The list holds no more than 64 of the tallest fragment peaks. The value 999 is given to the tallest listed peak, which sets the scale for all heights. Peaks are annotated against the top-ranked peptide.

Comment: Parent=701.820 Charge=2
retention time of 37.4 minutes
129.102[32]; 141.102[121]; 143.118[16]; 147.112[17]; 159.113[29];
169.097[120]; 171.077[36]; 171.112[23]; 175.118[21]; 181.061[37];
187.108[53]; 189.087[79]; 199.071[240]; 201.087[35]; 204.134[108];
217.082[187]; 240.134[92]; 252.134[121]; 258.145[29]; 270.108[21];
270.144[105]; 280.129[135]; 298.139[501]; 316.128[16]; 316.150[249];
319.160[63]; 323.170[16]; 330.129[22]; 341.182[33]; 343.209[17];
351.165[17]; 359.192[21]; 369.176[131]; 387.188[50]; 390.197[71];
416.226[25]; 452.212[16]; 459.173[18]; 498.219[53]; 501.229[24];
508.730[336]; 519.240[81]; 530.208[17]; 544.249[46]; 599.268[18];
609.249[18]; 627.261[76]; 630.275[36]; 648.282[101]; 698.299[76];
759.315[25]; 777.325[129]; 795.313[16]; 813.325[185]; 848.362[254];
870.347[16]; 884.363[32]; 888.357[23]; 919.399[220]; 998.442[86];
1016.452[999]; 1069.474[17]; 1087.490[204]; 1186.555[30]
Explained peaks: [(147.112, "y1"), (204.134, "y2"), (319.160, "y3"), (390.197, "y4"), (519.240, "y5"), (648.282, "y6"), (777.325, "y7"), (848.362, "y8"), (919.399, "y9"), (1016.452, "y10"), (508.730, "y10++"), (1087.490, "y11"), (544.249, "y11++"), (1186.555, "y12"), (217.082, "b2"), (316.150, "b3"), (387.188, "b4"), (129.102, "y1-H2O"), (187.108, "y2-NH3"), (501.229, "y5-H2O"), (630.275, "y6-H2O"), (759.315, "y7-H2O"), (998.442, "y10-H2O"), (1069.474, "y11-H2O"), (199.071, "b2-H2O"), (298.139, "b3-H2O"), (369.176, "b4-H2O"), (189.087, "a2"), (359.192, "a4"), (141.102, "internal-AP-CO"), (143.118, "internal-VA-CO"), (169.097, "internal-AP"), (171.112, "internal-VA"), (201.087, "internal-AE"), (240.134, "internal-APA"), (258.145, "internal-SVA"), (330.129, "internal-AEE"), (459.173, "internal-AEEE"), (498.219, "internal-PAAEE"), (627.261, "internal-PAAEEE")]
Sequence: ESVAPAAEEEADGK
Assignment confidence: 99%
PTMs: none
Elemental formula: C57H91N15O26
Monoisotopic mass: 1401.6260 Da
Backbone bonds with an ion: 12 of 13
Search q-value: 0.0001
Observed mass: 1401.625 Da
Order not shown by the fragments: E1-S2

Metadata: Sample from Marchantia polymorpha. Enzymatic digestion was performed using trypsin. Tandem mass spectra were obtained on Orbitrap Exploris 480 by means of HCD fragmentation.